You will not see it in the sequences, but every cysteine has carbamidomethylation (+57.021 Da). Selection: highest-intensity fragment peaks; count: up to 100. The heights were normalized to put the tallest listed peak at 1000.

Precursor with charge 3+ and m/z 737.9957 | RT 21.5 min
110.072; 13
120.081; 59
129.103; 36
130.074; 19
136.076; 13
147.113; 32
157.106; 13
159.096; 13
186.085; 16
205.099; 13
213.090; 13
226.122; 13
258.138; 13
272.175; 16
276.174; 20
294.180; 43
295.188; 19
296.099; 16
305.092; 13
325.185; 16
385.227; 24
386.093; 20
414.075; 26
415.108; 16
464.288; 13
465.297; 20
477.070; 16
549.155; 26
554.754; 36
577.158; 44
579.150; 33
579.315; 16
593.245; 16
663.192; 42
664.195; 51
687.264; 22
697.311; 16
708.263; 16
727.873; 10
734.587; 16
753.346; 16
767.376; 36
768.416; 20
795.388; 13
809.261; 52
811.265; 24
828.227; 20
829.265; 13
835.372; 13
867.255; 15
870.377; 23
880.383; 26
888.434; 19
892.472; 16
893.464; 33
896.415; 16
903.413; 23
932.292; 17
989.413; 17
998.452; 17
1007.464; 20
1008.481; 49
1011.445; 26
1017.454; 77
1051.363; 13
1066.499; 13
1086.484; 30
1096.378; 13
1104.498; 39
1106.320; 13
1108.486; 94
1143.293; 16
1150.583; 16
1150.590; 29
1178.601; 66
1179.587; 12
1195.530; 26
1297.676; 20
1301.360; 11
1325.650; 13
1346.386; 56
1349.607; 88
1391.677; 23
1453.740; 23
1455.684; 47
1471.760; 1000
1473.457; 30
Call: KPGEYEPSESPDENSDYLR
ID confidence: probable
PTMs: none
Calculated mass: 2210.9604 Da
Backbone bonds with an ion: 5 of 18
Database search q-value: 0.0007
Species: Cucumis melo
Measured neutral mass: 2210.965 Da
Residues the ladder does not order: K1-E9, N14-R19
Annotation: 1108.486 = y9, 1017.454 = b9, 1104.498 = b10, 554.754 = y9^2, 767.376 = y6, 1086.484 = b10-H2O, 1011.445 = y8, 1195.530 = y10, 896.415 = y7, 697.311 = y12-H2O^2, 136.076 = immonium Y

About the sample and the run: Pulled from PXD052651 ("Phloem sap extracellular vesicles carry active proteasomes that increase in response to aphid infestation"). The sample material stems from Cucumis melo var. momordica. Conditions of this sample: material: phloem sap extracellular vesicles. Proteins were subjected to digestion with trypsin. Instrument = TripleTOF 5600.